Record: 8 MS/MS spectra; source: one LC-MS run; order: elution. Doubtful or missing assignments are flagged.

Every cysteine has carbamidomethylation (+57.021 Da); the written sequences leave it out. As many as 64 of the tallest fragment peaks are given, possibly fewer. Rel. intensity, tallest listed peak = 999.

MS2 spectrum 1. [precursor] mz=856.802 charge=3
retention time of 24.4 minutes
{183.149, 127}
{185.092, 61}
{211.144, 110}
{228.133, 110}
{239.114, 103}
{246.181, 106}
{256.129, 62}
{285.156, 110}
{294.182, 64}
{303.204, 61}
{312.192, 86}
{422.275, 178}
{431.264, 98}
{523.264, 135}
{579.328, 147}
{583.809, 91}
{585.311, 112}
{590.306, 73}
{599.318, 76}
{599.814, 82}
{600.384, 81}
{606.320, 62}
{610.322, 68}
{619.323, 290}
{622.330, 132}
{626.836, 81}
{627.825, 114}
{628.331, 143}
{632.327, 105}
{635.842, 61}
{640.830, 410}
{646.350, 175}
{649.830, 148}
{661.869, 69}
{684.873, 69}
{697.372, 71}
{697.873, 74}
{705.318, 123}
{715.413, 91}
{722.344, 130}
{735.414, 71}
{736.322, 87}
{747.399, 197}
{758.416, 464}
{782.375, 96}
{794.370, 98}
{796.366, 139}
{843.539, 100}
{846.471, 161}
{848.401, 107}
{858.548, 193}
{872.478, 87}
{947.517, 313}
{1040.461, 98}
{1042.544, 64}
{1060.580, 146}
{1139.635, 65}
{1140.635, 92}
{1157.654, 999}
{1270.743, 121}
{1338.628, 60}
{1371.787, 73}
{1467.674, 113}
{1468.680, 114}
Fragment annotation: 246.181 [y2]; 303.204 [y3]; 431.264 [y4]; 646.350 [y6]; 747.399 [y7]; 846.471 [y8]; 947.517 [y9]; 1060.580 [y10]; 1157.654 [y11]; 579.328 [y11++]; 1270.743 [y12]; 1371.787 [y13]; 228.133 [b2]; 285.156 [b3]; 523.264 [b5]; 622.330 [b6]; 735.414 [b7]; 872.478 [b8]; 599.318 [b11++]; 649.830 [b12++]; 628.331 [y6-H2O]; 1139.635 [y11-H2O]; 1140.635 [y11-NH3]; 1042.544 [b10-H2O]; 590.306 [b11-H2O++]; 640.830 [b12-H2O++]; 697.372 [b13-H2O++]; 183.149 [int(LP-CO)]; 211.144 [int(LP)]; 239.114 [int(TH)]; 294.182 [int(TLP-H2O)]; 312.192 [int(TLP)]; 697.873 [b13-H2O++ isotope]
Hits:
1. (carb)-ALGTHVIHSTHTLPLTVTSQQGVK - high, 99%
Modified residues: carbamylation on the N-terminus | Calculated mass: 2567.3820 Da

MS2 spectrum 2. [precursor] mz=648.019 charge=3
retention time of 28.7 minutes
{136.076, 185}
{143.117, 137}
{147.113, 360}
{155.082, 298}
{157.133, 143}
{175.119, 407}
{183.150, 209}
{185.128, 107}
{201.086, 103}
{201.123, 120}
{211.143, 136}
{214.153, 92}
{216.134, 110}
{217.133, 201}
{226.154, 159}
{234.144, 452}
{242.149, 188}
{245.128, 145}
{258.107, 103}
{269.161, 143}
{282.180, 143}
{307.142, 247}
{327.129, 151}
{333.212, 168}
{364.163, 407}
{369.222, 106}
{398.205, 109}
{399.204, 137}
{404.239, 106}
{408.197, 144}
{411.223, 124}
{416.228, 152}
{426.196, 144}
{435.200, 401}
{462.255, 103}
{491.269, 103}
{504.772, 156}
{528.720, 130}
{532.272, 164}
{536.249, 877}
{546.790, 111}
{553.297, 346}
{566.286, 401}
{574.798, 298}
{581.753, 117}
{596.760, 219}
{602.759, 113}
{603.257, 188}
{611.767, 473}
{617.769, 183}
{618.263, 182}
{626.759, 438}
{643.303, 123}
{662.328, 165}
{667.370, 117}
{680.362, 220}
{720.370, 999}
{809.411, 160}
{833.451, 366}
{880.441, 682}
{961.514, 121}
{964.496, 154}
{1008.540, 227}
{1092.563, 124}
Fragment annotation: 147.113 [y1]; 307.142 [y2]; 364.163 [y3]; 435.200 [y4]; 536.249 [y5]; 720.370 [y7]; 833.451 [y8]; 961.514 [y9]; 491.269 [b9++]; 327.129 [b3-NH3]; 426.196 [b4-NH3]; 1092.563 [b10-NH3]; 546.790 [b10-NH3++]; 282.180 [int(PLA)]; 411.223 [int(PLAE)]
Hits:
1. (carb)-KGDVKPLAEQIAITAGCK - fairly high, 90%
Modified residues: carbamylation on the N-terminus | Calculated mass: 1941.0353 Da

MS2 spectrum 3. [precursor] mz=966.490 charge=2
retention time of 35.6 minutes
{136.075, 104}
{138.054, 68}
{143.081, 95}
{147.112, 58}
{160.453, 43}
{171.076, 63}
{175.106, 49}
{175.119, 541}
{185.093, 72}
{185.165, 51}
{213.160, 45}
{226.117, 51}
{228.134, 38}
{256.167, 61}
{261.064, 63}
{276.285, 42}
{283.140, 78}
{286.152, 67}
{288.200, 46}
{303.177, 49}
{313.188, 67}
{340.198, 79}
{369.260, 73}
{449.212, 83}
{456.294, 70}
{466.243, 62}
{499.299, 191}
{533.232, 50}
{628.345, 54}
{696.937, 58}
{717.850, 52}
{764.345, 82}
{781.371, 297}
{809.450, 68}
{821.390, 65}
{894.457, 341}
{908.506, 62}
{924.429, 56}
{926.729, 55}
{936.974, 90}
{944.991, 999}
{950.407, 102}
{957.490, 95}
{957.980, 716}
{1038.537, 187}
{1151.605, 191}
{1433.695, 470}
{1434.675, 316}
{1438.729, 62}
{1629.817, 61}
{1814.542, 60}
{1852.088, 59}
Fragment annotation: 175.119 [y1]; 303.177 [y2]; 466.243 [y3]; 781.371 [y6]; 894.457 [y7]; 1433.695 [y12]; 143.081 [b1]; 256.167 [b2]; 499.299 [b4]; 1038.537 [b9]; 1151.605 [b10]; 1629.817 [b14]; 286.152 [y2-NH3]; 449.212 [y3-NH3]; 764.345 [y6-NH3]; 957.490 [p-H2O++]; 957.980 [p-NH3++]; 185.093 [int(PS)]; 283.140 [int(PNA)]; 136.075 [immonium Y]
Hits:
1. (carb)-VLSRPNAQELPSMYQR - high, 99%
Modified residues: carbamylation on the N-terminus | Calculated mass: 1930.9683 Da

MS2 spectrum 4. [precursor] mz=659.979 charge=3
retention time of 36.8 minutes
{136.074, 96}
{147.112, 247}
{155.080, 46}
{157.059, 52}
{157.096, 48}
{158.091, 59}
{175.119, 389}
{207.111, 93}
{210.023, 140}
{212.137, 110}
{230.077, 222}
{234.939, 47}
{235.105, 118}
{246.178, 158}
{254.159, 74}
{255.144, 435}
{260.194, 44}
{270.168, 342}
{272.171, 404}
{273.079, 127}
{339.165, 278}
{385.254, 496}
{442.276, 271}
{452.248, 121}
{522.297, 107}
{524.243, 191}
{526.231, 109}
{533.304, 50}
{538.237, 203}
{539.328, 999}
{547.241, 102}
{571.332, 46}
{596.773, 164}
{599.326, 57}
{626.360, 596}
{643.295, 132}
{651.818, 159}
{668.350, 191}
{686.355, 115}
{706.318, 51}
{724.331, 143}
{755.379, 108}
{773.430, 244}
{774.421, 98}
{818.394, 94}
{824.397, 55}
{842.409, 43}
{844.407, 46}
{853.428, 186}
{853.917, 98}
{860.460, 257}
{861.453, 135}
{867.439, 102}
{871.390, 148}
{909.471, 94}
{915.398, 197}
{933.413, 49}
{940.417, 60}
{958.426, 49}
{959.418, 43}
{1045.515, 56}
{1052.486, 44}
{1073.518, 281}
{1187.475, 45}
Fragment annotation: 175.119 [y1]; 272.171 [y2]; 385.254 [y3]; 442.276 [y4]; 539.328 [y5]; 270.168 [y5++]; 626.360 [y6]; 773.430 [y7]; 860.460 [y8]; 853.428 [y15++]; 273.079 [b3]; 526.231 [b5]; 724.331 [b7]; 958.426 [b9]; 158.091 [y1-NH3]; 254.159 [y2-H2O]; 255.144 [y2-NH3]; 522.297 [y5-NH3]; 706.318 [b7-H2O]; 940.417 [b9-H2O]; 1187.475 [b11-H2O]; 155.080 [int(PG)]; 207.111 [int(FS-CO)]; 235.105 [int(FS)]; 599.326 [int(PRPTF)]; 686.355 [int(PRPTFS)]
Hits:
1. (carb)-GGDPRPTFSCSFSPGLPR - high, 99%
Modified residues: carbamylation on the N-terminus | Calculated mass: 1976.9163 Da

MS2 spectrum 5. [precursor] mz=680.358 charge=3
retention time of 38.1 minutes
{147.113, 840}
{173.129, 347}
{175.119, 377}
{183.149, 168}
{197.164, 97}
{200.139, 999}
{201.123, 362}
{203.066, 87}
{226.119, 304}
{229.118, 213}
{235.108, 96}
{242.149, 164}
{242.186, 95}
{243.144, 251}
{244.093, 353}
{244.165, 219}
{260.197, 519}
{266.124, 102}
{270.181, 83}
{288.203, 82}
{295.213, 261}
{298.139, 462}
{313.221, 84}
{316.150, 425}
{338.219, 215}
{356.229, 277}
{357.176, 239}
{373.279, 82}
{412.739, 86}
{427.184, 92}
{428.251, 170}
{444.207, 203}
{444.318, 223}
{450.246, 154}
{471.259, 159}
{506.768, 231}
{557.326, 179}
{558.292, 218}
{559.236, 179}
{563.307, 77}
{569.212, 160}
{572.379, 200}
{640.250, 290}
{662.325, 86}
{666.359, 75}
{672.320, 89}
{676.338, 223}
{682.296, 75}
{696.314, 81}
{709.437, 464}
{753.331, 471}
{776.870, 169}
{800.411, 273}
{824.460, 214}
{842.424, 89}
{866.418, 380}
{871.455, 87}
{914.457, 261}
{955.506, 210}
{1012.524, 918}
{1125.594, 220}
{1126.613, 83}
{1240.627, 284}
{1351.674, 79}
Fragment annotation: 147.113 [y1]; 260.197 [y2]; 373.279 [y3]; 444.318 [y4]; 572.379 [y5]; 709.437 [y6]; 824.460 [y7]; 412.739 [y7++]; 955.506 [y8]; 1012.524 [y9]; 506.768 [y9++]; 1125.594 [y10]; 563.307 [y10++]; 1240.627 [y11]; 842.424 [y15++]; 243.144 [b2]; 356.229 [b3]; 471.259 [b4]; 558.292 [b5]; 914.457 [b8]; 242.186 [y2-H2O]; 1351.674 [y12-NH3]; 676.338 [y12-NH3++]; 226.119 [b2-NH3]; 338.219 [b3-H2O]; 173.129 [int(SL-CO)]; 201.123 [int(SL)]; 203.066 [int(DS)]; 229.118 [int(LD)]; 242.149 [int(LQ)]; 244.093 [int(QD)]; 266.124 [int(HQ)]; 298.139 [int(LDS-H2O)]; 316.150 [int(LDS)]; 357.176 [int(LQD)]; 444.207 [int(DSLQ)]; 450.246 [int(HQAL)]
Hits:
1. (carb)-AKLDSLQDIGMDHQALLK - high, 99%
Modified residues: carbamylation on the N-terminus | Calculated mass: 2038.0517 Da

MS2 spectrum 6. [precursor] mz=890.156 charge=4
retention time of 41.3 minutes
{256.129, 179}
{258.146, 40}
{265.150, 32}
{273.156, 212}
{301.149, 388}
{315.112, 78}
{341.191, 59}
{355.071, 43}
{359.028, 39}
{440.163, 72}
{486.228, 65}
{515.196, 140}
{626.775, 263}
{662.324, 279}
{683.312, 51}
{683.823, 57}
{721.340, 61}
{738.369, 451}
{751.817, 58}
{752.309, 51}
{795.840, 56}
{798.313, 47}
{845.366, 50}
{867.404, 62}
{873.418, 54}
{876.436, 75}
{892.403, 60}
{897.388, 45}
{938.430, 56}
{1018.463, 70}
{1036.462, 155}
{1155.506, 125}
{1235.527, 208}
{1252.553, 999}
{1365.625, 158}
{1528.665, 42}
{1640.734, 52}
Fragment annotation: 341.191 [y3]; 738.369 [y6]; 867.404 [y7]; 938.430 [y8]; 1155.506 [y10]; 1252.553 [y11]; 626.775 [y11++]; 1365.625 [y12]; 683.312 [y12++]; 301.149 [b3]; 486.228 [b5]; 721.340 [y6-NH3]; 1235.527 [y11-NH3]; 662.324 [b7-H2O]; 273.156 [a3]; 315.112 [int(PGC)]
Hits:
1. (carb)-SAVQGPPERDLCGCYSVSSVLPGCAEPWNHGK - fairly high, 90%
Modified residues: carbamylation on the N-terminus | Calculated mass: 3556.5922 Da

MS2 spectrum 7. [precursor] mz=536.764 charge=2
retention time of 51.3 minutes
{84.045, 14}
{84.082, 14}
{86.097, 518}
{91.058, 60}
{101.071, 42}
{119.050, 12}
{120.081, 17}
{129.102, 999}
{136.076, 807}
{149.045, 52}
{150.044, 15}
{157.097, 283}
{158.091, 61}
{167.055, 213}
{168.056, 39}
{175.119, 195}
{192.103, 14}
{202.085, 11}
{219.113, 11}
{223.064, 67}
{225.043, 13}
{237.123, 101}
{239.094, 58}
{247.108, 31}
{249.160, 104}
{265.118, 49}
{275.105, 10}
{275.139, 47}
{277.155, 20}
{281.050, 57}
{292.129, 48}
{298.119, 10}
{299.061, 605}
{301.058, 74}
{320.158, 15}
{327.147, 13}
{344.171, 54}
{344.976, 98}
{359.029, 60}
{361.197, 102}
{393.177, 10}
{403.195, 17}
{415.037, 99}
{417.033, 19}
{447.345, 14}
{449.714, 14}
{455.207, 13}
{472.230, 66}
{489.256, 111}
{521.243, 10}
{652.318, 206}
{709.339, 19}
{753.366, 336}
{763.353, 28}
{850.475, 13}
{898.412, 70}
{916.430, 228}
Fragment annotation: 175.119 [y1]; 361.197 [y2]; 489.256 [y3]; 652.318 [y4]; 753.366 [y5]; 916.430 [y6]; 157.097 [b1]; 320.158 [b2]; 898.412 [b6]; 158.091 [y1-NH3]; 344.171 [y2-NH3]; 472.230 [y3-NH3]; 449.714 [y6-H2O++]; 403.195 [b3-H2O]; 129.102 [a1]; 237.123 [int(YT-CO)]; 247.108 [int(YT-H2O)]; 265.118 [int(YT)]; 292.129 [int(YQ)]; 393.177 [int(TYQ)]; 84.045 [immonium Q-NH3]; 86.097 [immonium L/I]; 101.071 [immonium Q]; 136.076 [immonium Y]
Hits:
1. (carb)-IYTYQWR - high, 99%
Modified residues: carbamylation on the N-terminus | Calculated mass: 1071.5138 Da

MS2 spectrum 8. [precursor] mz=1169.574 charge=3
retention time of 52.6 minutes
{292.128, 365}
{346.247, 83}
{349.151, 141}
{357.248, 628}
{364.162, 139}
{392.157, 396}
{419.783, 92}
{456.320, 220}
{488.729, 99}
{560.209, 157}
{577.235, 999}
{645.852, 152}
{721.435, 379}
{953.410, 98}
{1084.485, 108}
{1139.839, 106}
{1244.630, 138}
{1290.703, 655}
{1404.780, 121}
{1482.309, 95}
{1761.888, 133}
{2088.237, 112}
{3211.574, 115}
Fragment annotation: 357.248 [y3]; 456.320 [y4]; 721.435 [y6]; 1290.703 [y11]; 645.852 [y11++]; 1761.888 [y15]; 392.157 [b3]; 577.235 [b5]; 560.209 [b5-NH3]; 364.162 [a3]; 292.128 [int(QY)]; 349.151 [int(YQG)]
Hits:
1. (carb)-GQYQGLSQDPNSLSNLDQDLPNNMIHQVPIK - low, 60%
2. other - low, 40%

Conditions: The sample originates from Homo sapiens. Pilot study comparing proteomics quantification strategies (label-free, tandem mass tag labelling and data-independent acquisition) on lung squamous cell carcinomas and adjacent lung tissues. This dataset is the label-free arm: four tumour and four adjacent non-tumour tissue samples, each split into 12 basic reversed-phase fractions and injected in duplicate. The sample: material: lung tissue; clinical group: lung squamous cell carcinoma tumor; method: label-free LC-MS/MS, Q Exactive, basic reversed-phase fractionation; fraction: bRPLC fraction 12. Peptides were generated by digestion with trypsin. Which fragmentation method? HCD.